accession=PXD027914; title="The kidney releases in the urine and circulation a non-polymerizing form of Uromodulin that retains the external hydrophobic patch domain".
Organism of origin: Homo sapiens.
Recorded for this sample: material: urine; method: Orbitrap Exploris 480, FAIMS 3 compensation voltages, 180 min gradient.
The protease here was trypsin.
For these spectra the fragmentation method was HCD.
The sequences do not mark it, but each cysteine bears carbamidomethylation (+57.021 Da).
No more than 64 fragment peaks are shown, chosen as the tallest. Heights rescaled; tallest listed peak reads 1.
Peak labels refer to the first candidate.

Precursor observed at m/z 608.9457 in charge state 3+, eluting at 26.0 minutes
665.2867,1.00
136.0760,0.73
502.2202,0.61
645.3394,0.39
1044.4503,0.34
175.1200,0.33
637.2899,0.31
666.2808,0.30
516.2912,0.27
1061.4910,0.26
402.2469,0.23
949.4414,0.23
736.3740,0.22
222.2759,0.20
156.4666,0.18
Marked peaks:
136.0760  immonium Y
175.1200  y1
402.2469  y4
502.2202  b4
516.2912  y5
637.2899  a5
645.3394  y6
665.2867  b5
1044.4503  y10-NH3
1061.4910  y10
Peptide call: RCANYVNGNMENAVGR
Confidence: 90%
Next best: none
Elemental formula: C72H117N27O25S2
Theoretical neutral mass: 1823.8155 Da
Mass error: -0.1 ppm
Residues the ladder does not order: R1-N4, N7-M10, A13-G15